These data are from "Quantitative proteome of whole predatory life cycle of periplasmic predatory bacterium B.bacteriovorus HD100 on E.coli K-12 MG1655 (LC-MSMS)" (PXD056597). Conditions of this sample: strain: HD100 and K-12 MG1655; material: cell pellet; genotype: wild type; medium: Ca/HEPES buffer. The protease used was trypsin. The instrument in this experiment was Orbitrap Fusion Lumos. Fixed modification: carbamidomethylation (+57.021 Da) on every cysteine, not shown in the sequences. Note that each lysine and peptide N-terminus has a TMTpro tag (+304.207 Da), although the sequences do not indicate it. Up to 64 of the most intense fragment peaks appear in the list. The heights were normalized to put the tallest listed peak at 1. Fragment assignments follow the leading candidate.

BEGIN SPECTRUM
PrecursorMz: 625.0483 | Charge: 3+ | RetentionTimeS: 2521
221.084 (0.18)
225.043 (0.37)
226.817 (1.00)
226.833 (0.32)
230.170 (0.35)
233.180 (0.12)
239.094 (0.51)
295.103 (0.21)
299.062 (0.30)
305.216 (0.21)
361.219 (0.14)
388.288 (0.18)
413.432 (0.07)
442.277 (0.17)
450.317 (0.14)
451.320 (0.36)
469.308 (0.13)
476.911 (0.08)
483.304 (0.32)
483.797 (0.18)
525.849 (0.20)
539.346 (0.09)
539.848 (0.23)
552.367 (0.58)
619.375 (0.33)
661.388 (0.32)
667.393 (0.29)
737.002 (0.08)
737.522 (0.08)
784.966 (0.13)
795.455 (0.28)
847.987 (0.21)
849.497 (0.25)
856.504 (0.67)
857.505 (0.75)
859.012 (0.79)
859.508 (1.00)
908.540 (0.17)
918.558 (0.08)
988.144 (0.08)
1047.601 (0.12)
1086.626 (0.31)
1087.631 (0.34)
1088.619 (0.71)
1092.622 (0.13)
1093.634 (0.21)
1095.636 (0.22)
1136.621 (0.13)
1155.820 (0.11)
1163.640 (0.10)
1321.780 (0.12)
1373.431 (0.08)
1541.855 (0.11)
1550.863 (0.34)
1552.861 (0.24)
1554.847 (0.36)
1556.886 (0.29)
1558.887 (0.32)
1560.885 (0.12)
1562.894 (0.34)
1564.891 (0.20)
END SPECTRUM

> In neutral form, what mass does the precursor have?
That works out to 1872.123 Da: (m/z − 1.00728) × 3.

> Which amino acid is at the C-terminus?
Lysine, K.

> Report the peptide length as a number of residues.
Number of residues: 8.

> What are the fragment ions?
y1	451.32
y2	552.37
y3	667.39
y4	795.46
y5	908.54
y7	1136.62
b1	737.52
b3^2	483.30
b4^2	539.85
b6	1321.78
b6^2	661.39
precursor-17^3	619.38
intact tag	305.22

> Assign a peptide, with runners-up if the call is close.
KNNLQDTK - very strong, 99%

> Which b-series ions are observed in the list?
b1, b3, b4 and b6.

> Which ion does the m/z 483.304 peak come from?
For m/z 483.304, the assignment is b3^2: the first 3 residues (KNN), charge 2+.

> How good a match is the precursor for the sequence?
Theory gives m/z 625.0490; the error is then -1.1 ppm.